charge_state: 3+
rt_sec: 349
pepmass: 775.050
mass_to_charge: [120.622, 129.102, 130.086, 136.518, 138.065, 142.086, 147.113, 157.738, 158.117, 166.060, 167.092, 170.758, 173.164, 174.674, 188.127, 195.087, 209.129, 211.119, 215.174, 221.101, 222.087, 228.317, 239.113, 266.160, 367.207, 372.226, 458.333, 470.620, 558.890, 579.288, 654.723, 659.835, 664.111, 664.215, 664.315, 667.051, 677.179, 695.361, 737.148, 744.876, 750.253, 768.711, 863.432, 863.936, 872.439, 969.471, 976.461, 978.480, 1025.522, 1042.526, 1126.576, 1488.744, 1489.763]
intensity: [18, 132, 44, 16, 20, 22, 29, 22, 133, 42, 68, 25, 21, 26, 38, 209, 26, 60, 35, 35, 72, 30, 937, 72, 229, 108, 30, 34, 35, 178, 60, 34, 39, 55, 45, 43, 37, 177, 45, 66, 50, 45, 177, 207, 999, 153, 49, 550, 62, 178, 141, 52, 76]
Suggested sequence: THKPDPGTPQHTSSRPPEPQK selected as M+1
Confidence in the match: fairly high, 90%
Modifications: none
Elemental formula: C99H156N32O33
Cleavages seen: 9 of 20
Source protein: Tight junction protein 2 (TJP2, Q9UDY2)
Residues: 1124-1144
Taxon: Homo sapiens
Precursor neutral mass: 2322.128 Da (M+1 peak)
Marked peaks: 129.102 y1-H2O; 130.086 y1-NH3; 147.113 y1; 211.119 a2; 221.101 b2-H2O; 239.113 b2; 266.160 internal HK; 367.207 b3; 372.226 y3; 579.288 b5; 695.361 y6; 744.876 y13++; 768.711 precursor-H2O+++; 863.432 y16-H2O++; 863.936 y16-NH3++; 872.439 y16++; 969.471 y18-H2O++; 978.480 y18++; 1025.522 y9; 1042.526 y19++; 1126.576 y10; 1488.744 y13

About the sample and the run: Sample species: Homo sapiens. Conditions of this sample: run type: fraction series; strain: HEK293; material: cells; dose: 1 mg peptide; fraction: 06. The proteins had been digested by trypsin. Note that fragmentation was by HCD.